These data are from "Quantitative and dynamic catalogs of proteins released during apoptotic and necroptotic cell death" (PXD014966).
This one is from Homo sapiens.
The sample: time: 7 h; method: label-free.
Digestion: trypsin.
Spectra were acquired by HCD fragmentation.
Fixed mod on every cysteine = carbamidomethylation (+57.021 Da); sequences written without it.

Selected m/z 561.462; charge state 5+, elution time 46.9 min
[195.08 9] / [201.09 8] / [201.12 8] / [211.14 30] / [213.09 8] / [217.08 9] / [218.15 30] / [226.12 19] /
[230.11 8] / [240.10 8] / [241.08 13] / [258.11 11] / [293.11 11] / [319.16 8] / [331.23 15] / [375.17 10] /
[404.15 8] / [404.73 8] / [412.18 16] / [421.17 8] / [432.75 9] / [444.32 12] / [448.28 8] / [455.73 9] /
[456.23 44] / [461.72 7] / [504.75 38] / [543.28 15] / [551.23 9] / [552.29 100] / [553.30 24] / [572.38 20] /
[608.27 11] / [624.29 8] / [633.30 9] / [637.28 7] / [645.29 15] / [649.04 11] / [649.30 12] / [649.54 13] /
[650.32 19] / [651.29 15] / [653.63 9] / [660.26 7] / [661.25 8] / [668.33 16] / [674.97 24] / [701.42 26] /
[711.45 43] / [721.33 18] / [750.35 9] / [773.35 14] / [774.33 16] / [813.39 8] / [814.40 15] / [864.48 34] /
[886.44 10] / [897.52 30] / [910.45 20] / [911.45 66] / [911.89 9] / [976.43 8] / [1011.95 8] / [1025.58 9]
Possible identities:
  PLPSEGSLAEADHTAHEEM[+15.9949]EAHTTVK: 90%
Modifications: oxidation on M19
Elemental formula: C117H183N33O45S
Calculated mass: 2802.2767 Da
Matched intensity: 14%
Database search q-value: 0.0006
Taxon: Homo sapiens
Marked peaks: {"b2": 211.14, "y4": 448.28, "y16+++": 608.27, "b7-H2O": 650.32, "y17+++": 651.29, "b7": 668.33, "y18+++": 674.97, "y13++": 750.35, "y17++": 976.43, "y18++": 1011.95}